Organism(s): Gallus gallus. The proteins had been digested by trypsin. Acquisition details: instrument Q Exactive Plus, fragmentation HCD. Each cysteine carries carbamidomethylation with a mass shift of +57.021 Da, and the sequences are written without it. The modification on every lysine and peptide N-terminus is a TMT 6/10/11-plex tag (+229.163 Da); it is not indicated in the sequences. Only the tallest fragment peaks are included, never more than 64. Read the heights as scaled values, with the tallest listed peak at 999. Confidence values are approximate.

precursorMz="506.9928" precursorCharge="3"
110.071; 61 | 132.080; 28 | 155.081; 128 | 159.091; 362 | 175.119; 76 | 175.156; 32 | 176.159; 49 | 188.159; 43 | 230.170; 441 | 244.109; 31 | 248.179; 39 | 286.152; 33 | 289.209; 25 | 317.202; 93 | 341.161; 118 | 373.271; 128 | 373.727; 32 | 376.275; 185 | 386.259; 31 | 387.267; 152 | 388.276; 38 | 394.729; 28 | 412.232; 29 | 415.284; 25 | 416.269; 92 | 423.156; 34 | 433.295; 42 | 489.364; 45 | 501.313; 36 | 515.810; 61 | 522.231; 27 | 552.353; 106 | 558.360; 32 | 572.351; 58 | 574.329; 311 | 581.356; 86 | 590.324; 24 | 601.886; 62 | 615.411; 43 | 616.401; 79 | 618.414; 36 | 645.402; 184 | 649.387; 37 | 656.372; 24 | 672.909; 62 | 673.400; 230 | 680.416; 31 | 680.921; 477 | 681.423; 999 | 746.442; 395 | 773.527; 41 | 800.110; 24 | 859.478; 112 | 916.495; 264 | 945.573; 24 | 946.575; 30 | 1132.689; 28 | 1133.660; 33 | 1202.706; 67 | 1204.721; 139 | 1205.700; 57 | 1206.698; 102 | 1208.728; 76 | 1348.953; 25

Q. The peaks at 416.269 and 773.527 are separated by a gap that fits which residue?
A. The interval measures 357.258 and matches lysine (K) with a TMT 6/10/11-plex tag, residue mass 357.258.

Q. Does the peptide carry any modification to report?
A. The answer is no.

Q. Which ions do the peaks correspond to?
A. 376.28 y1, 649.39 y3, 746.44 y4, 373.73 y4(2+), 552.35 y5(2+), 601.89 y6(2+), 317.20 b1, 416.27 b2, 773.53 b3, 387.27 b3(2+), 515.81 b5(2+), 572.35 b6(2+), 289.21 a1, 388.28 a2, 501.31 p-17(3+), 230.17 whole tag

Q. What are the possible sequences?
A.
* SVKPCLK	firm

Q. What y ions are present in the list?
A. y1, y3, y4, y5 and y6.

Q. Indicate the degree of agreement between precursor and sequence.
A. m/z (calc) = 506.9930; error = -0.4 ppm.